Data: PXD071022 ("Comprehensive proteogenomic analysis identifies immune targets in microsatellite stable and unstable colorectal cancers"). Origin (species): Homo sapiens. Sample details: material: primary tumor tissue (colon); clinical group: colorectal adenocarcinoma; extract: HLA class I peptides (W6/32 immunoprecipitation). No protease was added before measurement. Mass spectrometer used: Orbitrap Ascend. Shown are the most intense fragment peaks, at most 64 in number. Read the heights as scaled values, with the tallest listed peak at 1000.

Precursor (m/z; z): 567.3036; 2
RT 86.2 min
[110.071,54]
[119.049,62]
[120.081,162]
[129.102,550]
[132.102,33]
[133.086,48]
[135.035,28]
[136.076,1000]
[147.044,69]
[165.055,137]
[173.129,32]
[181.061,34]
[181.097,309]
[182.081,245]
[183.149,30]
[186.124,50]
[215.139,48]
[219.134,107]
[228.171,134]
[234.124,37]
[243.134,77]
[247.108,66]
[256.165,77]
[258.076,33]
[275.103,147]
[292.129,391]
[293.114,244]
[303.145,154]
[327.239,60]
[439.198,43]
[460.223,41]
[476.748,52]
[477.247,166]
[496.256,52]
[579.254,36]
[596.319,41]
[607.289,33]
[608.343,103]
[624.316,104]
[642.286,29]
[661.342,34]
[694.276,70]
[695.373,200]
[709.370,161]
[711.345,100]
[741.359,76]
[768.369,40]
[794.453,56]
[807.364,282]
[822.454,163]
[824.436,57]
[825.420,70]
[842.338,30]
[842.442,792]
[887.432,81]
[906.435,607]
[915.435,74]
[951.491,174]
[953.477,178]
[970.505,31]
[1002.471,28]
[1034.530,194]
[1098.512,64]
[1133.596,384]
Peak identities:
- y7, 906.435
- precursor, 1133.596
- y6, 807.364
- y8, 1034.530
- b8-17, 951.491
- imm(F), 120.081
- y2, 303.145
- b2, 228.171
- y5, 694.276
- b3, 327.239
- imm(H), 110.071
- y4, 579.254
Sequences that fit: {"VKVLDFEHF": "near certain"}
Theoretical neutral mass: 1132.5917 Da | Explained intensity: 26% | Bond coverage: 6 of 8 | Taxon: Homo sapiens | Residues whose order the peaks leave open: F6-E7, H8-F9
Likely co-fragmented peptide: YQFSKNFSL, 2+, precursor 567.29. Ions: y1 132.102, y2 219.134, b2 292.129, b3 439.198, y5 608.343, y6 695.373, b6 768.369, y7 842.442, b7 915.435, y8 970.505, b8 1002.471